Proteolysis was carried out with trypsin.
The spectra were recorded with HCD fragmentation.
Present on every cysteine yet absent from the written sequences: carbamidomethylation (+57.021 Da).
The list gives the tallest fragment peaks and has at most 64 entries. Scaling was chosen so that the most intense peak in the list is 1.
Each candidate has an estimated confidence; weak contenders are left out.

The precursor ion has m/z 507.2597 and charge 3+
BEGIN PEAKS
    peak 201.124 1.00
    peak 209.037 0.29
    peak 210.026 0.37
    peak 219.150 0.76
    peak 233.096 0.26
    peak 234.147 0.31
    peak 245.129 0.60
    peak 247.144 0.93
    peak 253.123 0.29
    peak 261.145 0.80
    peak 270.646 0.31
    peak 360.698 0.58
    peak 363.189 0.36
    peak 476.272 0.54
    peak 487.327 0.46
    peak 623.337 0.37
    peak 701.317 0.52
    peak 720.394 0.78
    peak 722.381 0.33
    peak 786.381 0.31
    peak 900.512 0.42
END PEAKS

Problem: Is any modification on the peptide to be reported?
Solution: None.

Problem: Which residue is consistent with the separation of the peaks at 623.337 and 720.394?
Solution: Delta = 97.057; match: proline (P) (residue mass 97.053).

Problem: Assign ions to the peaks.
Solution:
| m/z | ion |
|---|---|
| 234.15 | y2 |
| 363.19 | y3 |
| 476.27 | y4 |
| 623.34 | y5 |
| 720.39 | y6 |
| 360.70 | y6++ |
| 701.32 | b6 |

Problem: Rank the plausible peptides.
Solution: EKNDVDVPFIESK (very strong, 99%)